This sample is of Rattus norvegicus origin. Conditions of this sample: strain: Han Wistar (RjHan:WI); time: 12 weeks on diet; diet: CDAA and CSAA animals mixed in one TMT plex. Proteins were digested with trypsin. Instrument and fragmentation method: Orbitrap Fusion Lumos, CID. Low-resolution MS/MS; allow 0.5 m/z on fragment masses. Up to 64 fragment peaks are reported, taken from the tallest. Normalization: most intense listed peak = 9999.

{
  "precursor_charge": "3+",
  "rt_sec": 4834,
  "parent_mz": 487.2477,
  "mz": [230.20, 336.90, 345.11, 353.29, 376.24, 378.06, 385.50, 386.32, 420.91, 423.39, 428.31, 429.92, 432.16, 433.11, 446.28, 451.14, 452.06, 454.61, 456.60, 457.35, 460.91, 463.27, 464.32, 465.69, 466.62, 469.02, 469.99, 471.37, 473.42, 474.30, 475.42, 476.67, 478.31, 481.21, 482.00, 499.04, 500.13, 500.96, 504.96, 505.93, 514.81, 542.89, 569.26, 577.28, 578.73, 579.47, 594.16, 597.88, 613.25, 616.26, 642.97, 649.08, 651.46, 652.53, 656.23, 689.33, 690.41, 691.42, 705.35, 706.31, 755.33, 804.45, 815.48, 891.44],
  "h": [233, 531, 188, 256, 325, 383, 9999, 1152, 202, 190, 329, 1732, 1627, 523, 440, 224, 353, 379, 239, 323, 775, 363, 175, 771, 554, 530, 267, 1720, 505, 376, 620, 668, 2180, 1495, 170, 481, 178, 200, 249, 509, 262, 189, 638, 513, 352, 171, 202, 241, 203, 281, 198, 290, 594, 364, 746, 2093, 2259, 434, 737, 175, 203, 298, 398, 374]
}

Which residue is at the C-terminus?
Arginine, symbol R.

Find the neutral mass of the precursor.
Using (m/z − 1.00728) × 3, the mass is 1458.721 Da.

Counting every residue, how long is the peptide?
Length: 10 residues.

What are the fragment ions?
{"y3": 432.16, "y3 13C": 433.11, "p-H2O 3+": 481.21, "b7 2+": 514.81, "y4": 569.26, "b3": 577.28, "y5": 656.23, "b4": 705.35, "b4 13C": 706.31, "y6": 755.33, "b5": 804.45, "b6": 891.44}

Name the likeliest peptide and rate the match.
  [TMT6plex]-EAFQVSHPC[Carbamidomethyl]R (prob. 0.99)

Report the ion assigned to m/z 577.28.
m/z 577.28 is due to b3, that is, the first 3 residues (EAF), charge 1+.

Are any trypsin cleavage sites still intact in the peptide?
No missed cleavages.

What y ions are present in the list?
y3, y4, y5 and y6.

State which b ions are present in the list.
b3, b4, b5, b6 and b7.